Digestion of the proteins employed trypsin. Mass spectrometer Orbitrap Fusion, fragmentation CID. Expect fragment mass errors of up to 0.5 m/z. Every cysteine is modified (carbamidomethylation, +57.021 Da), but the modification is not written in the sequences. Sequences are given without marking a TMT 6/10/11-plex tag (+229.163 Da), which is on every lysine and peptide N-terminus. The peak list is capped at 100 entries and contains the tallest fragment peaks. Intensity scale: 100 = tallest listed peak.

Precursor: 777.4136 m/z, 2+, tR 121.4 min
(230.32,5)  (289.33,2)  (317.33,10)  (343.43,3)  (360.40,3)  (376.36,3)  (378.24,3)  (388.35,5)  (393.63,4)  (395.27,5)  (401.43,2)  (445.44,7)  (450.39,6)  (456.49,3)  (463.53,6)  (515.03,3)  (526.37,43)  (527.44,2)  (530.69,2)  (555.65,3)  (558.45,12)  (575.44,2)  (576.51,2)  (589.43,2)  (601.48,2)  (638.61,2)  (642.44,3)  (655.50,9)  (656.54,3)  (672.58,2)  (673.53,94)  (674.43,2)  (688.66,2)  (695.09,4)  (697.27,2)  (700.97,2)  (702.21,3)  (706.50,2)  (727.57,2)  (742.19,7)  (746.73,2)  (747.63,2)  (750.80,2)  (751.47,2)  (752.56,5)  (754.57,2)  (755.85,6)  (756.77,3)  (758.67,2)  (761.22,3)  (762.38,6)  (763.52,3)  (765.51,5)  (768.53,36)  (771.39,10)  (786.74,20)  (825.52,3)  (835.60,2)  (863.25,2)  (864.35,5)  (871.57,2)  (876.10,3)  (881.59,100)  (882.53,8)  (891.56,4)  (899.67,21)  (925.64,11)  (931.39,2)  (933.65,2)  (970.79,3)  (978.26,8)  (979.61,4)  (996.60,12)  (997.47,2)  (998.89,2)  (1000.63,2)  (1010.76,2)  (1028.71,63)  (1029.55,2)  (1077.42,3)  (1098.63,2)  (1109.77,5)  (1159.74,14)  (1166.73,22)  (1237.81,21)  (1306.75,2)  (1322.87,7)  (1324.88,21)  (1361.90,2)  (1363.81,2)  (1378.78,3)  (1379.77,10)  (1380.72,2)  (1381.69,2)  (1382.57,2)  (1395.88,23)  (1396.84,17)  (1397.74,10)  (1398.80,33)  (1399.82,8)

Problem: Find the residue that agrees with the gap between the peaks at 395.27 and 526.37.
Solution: Observed 131.10, residue mass 131.04, matched to methionine (M).

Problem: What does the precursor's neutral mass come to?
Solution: Applying (m/z − 1.00728) × 2 yields 1552.813 Da.

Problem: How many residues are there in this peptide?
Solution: Residue count: 12.

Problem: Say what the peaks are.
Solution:
- 395.27: y(3)
- 526.37: y(4)
- 881.59: y(7)
- 996.60: y(8)
- 1109.77: y(9)
- 1166.73: y(10)
- 1237.81: y(11)
- 317.33: b(1)
- 388.35: b(2)
- 445.44: b(3)
- 558.45: b(4)
- 673.53: b(5)
- 786.74: b(6)
- 899.67: b(7)
- 1028.71: b(8)
- 1159.74: b(9)
- 1322.87: b(10)
- 1379.77: b(11)
- 378.24: y(3)-17
- 979.61: y(8)-17
- 1010.76: b(8)-18
- 289.33: a(1)
- 360.40: a(2)
- 655.50: b(5)-18 or y(5)
- 527.44: y(4) M+1
- 674.43: b(5) M+1
- 882.53: y(7) M+1
- 997.47: y(8) M+1
- 1029.55: b(8) M+1
- 1380.72: b(11) M+1

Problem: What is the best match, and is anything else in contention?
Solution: {"SAGLDLLEMYGR": "99%"}

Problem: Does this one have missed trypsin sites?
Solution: No missed cleavages.

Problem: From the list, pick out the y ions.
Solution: y3, y4, y7, y8, y9, y10 and y11.